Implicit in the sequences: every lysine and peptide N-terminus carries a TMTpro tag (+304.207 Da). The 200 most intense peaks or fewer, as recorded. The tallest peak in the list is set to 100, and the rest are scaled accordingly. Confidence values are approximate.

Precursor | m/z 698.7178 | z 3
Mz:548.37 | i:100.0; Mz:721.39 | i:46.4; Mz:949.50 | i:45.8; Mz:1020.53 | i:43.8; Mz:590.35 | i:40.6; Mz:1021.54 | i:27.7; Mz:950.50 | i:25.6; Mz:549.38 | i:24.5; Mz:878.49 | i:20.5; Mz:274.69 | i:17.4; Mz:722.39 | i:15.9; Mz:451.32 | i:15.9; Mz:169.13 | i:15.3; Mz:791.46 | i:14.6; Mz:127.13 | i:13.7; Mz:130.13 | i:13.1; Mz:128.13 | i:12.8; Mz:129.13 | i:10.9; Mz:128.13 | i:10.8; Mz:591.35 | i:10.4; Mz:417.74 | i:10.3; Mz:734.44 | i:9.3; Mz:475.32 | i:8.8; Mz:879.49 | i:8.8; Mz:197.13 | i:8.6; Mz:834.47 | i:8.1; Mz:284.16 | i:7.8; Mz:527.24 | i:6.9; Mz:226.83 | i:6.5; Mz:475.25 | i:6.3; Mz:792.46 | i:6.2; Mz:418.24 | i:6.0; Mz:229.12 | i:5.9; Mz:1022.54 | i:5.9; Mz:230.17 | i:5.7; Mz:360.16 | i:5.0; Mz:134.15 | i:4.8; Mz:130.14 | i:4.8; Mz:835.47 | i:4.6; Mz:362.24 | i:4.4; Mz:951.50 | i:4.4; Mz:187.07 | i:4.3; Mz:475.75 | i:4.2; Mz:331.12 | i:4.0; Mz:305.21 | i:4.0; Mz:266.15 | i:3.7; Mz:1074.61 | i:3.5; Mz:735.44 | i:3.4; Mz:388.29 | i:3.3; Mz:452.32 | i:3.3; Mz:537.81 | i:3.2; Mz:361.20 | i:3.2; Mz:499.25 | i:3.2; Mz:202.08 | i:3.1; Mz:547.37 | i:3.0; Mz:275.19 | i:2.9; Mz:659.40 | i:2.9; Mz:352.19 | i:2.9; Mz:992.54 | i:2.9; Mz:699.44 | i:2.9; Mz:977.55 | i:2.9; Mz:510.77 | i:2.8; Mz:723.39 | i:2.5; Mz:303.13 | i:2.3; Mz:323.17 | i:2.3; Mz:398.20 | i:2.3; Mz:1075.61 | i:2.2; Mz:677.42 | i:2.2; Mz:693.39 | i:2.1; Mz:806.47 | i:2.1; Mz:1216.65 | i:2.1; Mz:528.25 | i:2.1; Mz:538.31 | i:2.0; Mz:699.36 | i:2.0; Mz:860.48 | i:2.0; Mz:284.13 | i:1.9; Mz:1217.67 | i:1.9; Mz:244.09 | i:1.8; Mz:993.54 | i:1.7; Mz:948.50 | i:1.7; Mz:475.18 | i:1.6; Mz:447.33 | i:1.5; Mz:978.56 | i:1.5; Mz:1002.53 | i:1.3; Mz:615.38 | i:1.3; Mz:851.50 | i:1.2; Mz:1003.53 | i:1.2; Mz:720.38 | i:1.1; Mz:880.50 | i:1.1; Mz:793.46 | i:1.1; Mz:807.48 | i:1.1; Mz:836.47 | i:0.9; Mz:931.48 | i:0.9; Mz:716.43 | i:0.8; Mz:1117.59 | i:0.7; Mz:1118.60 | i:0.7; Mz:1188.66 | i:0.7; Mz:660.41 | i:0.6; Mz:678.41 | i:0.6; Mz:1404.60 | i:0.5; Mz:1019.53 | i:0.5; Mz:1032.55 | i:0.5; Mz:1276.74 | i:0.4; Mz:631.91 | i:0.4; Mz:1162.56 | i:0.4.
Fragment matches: 451.32 = y1 +K, 548.37 = y2 +P, 274.69 = y2²⁺, 677.42 = y3 +E, 734.44 = y4 +G, 791.46 = y5 +G, 878.49 = y6 +S, 977.55 = y7 +V, 1074.61 = y8 +P, 537.81 = y8²⁺, 362.24 = b1 +G, 475.32 = b2 +I, 590.35 = b3 +D, 721.39 = b4 +M, 834.47 = b5 +L, 949.50 = b6 +D, 1020.53 = b7 +A, 1117.59 = b8 +P, 1216.65 = b9 +V, 659.40 = y3-H2O, 716.43 = y4-H2O, 860.48 = y6-H2O, 931.48 = b6-H2O, 1002.53 = b7-H2O, 447.33 = a2, 693.39 = a4, 806.47 = a5, 992.54 = a7, 1188.66 = a9, 169.13 = PV-CO internal, 187.07 = DA internal, 197.13 = PV internal, 202.08 = SGG internal, 229.12 = ID internal, 244.09 = GGE internal, 266.15 = PVS-H2O internal, 284.13 = DAP internal, 284.16 = PVS internal, 331.12 = SGGE internal, 360.16 = IDM internal, 398.20 = PVSGG internal, 475.18 = DMLD internal, 527.24 = PVSGGE internal, 305.21 = intact tag, 127.13 = reporter, 128.13 = reporter, 128.13 = reporter, 129.13 = reporter, 130.13 = reporter, 130.14 = reporter, 134.15 = reporter, 275.19 = y2²⁺+i, 452.32 = y1+i, 528.25 = PVSGGE internal+i, 538.31 = y8²⁺+i, 549.38 = y2+i, 591.35 = b3+i, 660.41 = y3-H2O+i, 678.41 = y3+i, 722.39 = b4+i, 723.39 = b4+2i, 735.44 = y4+i, 792.46 = y5+i, 793.46 = y5+2i, 807.48 = a5+i, 835.47 = b5+i, 836.47 = b5+2i, 879.49 = y6+i, 880.50 = y6+2i, 950.50 = b6+i, 951.50 = b6+2i, 978.56 = y7+i, 993.54 = a7+i, 1003.53 = b7-H2O+i, 1021.54 = b7+i, 1022.54 = b7+2i, 1075.61 = y8+i
Suggested sequence: GIDMLDAPVSGGEPK
Estimated confidence: 99%
Modified residues: only the fixed ones
Explained intensity: 90%
Neutral mass: 2093.132 Da

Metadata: Peptides were produced with trypsin as the protease. Mass spectrometer: Orbitrap Fusion Lumos.